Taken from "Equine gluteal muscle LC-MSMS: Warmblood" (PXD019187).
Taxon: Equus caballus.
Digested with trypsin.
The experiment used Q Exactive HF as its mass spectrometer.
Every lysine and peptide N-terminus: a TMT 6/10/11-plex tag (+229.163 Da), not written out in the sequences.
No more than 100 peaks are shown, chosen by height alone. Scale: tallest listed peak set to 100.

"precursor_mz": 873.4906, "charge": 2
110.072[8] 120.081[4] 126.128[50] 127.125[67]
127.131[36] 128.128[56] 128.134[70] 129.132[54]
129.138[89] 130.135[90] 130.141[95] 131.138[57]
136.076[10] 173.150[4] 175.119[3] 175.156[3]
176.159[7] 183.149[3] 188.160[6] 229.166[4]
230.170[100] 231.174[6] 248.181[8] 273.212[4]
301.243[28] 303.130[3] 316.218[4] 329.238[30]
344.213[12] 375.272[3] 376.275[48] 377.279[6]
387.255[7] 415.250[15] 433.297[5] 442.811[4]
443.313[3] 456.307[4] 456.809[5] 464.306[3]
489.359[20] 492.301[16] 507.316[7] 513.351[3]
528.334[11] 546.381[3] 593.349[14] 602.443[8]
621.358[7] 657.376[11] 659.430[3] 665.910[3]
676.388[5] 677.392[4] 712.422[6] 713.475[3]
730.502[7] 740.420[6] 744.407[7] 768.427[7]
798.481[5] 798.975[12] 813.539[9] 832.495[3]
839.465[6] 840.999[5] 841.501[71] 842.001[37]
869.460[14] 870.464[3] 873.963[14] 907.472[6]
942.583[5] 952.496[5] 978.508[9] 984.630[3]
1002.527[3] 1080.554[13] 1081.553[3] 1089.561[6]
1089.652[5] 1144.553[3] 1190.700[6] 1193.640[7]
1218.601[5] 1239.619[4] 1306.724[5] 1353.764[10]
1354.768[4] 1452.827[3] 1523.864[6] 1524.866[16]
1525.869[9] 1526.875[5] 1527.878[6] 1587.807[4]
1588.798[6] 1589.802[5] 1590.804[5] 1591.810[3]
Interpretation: VYTFEM(ox)QIIK - 99%
Modified residues: oxidation on M6 | Precursor mass error: -9.9 ppm | Matched intensity: 78% | Backbone bonds with an ion: 9 of 9 | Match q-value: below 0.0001 | Protein match: Myosin-binding protein C, slow-type (MYBPC1, A0A3Q2L3W6) | Protein's organism: Equus caballus | Precursor neutral mass: 1744.967 Da | Order taken from the database: none
Peak assignments: y1 376.275; y2 489.359; y3 602.443; y4 730.502; b1 329.238; b2 492.301; b3 593.349; b4 740.420; b5 869.460; b7 1144.553; y4-NH3 713.475; y5-CH4SO 813.539; y6-CH4SO 942.583; y7-CH4SO 1089.652; y8-CH4SO 1190.700; y9-CH4SO 1353.764; b6-CH4SO 952.496; b7-CH4SO 1080.554; b8-CH4SO 1193.640; b8-H2O 1239.619; b9-CH4SO 1306.724; a1 301.243; a2 464.306; a4 712.422; parent-CH4SO(2+) 841.501; imm F 120.081; imm Y 136.076; whole tag 230.170; reporter 126.128; reporter 127.125; reporter 127.131; reporter 128.128; reporter 128.134; reporter 129.132; reporter 129.138; reporter 130.135; reporter 130.141; reporter 131.138; whole tag isotope 231.174; y1 isotope 377.279; parent-CH4SO(2+) isotope 842.001; b5 isotope 870.464; b7-CH4SO isotope 1081.553; y9-CH4SO isotope 1354.768
Looks chimeric with: NALESYAFNMK (2+), giving b2 415.250; y2 507.316; b3 528.334; y3 621.358; b4 657.376; b5 744.407; y4 768.427; y5 839.465; b6 907.472; b7 978.508; y6 1002.527; y7 1089.561; y8 1218.601